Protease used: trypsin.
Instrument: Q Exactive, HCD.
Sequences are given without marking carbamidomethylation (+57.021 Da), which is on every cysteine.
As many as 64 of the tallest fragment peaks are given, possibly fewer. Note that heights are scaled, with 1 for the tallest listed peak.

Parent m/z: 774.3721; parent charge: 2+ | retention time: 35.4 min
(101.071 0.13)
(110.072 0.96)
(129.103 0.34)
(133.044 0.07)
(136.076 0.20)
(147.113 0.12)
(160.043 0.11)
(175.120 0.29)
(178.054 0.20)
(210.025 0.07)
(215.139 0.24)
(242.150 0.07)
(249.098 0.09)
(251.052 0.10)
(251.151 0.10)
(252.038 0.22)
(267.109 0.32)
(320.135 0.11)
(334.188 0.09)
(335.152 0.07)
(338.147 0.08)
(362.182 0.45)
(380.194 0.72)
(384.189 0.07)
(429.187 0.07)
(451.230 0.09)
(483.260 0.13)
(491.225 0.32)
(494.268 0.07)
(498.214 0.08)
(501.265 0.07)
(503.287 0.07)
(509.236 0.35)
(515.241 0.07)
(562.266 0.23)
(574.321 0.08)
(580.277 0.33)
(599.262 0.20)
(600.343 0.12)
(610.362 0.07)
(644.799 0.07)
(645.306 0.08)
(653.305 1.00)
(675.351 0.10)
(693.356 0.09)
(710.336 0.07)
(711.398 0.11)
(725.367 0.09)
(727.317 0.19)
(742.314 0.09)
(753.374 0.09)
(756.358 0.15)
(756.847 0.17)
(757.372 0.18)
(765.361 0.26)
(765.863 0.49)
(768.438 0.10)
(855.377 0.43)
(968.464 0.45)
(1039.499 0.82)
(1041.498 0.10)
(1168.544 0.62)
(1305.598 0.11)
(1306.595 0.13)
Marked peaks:
ion	m/z
Imm-Q	101.071
Imm-H	110.072
Imm-C(cam)	133.044
Imm-Y	136.076
y(1)	175.120
a(2)	215.139
int LQ	242.150
int HE-H2O	249.098
int IH	251.151
int HE	267.109
int HEA-H2O	320.135
y(2)	335.152
int HEA	338.147
b(3)-H2O	362.182
b(3)	380.194
int IHEA	451.230
b(4)-H2O	491.225
y(3)	498.214
b(4)	509.236
b(5)-H2O	562.266
b(5)	580.277
y(4)	599.262
y(10)++	653.305
b(6)-H2O	675.351
b(6)	693.356
y(5)	727.317
precursor-H2O++	765.361
precursor-NH3++	765.863
y(6)	855.377
y(7)	968.464
y(8)	1039.499
y(9)	1168.544
y(10)	1305.598
y(10) isotope	1306.595
Candidates, best first:
#1 EIHEALQQTYCR - 99%
Molecular formula: C65H102N20O22S; Error: +6.3 ppm; Intensity explained: 75%; Cleavages seen: 10 of 11; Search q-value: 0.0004; Precursor neutral mass: 1546.730 Da; Stretches of unproven order: E1-I2